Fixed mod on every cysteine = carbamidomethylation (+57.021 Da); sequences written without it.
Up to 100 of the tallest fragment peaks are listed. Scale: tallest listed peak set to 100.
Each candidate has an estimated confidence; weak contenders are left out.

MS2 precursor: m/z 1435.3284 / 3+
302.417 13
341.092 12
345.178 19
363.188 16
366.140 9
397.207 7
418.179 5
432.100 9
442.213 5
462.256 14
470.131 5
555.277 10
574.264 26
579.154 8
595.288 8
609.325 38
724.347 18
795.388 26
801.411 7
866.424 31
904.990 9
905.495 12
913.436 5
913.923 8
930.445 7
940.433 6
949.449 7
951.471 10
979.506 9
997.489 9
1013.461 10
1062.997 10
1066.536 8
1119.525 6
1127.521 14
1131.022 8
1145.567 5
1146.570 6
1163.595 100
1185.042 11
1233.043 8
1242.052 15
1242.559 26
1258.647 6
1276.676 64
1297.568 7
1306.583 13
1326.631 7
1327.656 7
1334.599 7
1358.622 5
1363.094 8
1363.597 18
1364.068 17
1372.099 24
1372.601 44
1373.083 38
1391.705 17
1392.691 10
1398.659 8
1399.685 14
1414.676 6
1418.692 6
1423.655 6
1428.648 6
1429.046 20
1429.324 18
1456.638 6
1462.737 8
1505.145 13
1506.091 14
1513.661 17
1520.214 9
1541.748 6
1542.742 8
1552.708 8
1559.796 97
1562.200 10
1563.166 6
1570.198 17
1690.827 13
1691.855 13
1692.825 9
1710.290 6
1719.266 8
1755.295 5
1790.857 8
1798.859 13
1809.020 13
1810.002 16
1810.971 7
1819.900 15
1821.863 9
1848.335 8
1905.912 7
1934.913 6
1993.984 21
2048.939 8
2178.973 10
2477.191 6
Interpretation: ECCEKPLLEK[Carbamyl]SHCIAEVENDEMPADLPSLAADFVESK
Conf.: 0.50
Lower-ranked matches: ECCEK[Carbamyl]PLLEKSHCIAEVENDEMPADLPSLAADFVESK [0.15]
Precursor neutral mass: 4302.963 Da
Peak annotations (first sequence): 1163.595 = y11 | 1559.796 = y15 | 1276.676 = y12 | 1373.083 = b22²⁺ | 609.325 = y5 | 866.424 = y8 | 795.388 = y7 | 345.178 = y3-H2O | 1429.324 = p-H2O³⁺ | 724.347 = y6 | 1391.705 = y13 | 1364.068 = b22-H2O²⁺ | 363.188 = y3 | 462.256 = y4 | 1690.827 = y16 | 555.277 = int(PSLAAD) | 432.100 = b3-H2O | 979.506 = y9 | 1066.536 = y10 | 1462.737 = y14 | 1848.335 = b32²⁺ | 1790.857 = y32-NH3²⁺ | 2048.939 = y19 | 579.154 = b4 | 397.207 = int(PADL) | 1146.570 = y11-NH3 | 1934.913 = y18 | 418.179 = int(CEK) | 1755.295 = b30²⁺

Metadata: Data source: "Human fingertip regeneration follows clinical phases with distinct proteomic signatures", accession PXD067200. The sample is from Homo sapiens. The sample: material: wound fluid; clinical group: fingertip amputation wound; treatment: silicone finger cap. Cleavage enzyme: trypsin. Instrument = Q Exactive HF.